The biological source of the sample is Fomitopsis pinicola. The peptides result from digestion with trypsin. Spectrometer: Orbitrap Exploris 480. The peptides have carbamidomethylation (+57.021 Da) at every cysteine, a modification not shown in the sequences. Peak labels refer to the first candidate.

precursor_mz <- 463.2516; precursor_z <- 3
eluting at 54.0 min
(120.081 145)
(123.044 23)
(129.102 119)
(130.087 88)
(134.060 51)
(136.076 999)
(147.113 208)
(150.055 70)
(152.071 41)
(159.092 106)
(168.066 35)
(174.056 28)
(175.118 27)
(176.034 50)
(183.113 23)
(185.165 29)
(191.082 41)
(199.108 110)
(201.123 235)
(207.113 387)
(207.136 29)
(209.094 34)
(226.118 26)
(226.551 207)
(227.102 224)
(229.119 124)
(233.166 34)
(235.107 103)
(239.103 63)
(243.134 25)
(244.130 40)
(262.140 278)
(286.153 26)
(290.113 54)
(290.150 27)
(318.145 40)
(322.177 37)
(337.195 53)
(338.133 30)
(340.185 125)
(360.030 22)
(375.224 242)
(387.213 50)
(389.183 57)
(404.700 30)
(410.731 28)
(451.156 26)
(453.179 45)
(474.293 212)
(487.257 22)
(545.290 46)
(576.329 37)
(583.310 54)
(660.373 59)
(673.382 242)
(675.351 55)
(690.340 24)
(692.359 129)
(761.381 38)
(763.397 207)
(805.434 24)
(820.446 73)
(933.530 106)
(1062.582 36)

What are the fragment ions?
147.113: y1, 576.329: y4, 673.382: y5, 337.195: y5++, 820.446: y6, 410.731: y6++, 933.530: y7, 1062.582: y8, 387.213: y9+++, 229.119: b2, 129.102: y1-H2O, 130.087: y1-NH3, 201.123: a2, 322.177: internal-PEL-H2O, 340.185: internal-PEL, 487.257: internal-PELF, 120.081: immonium F

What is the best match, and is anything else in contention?
1) VEPELFPCLRK, probability 99%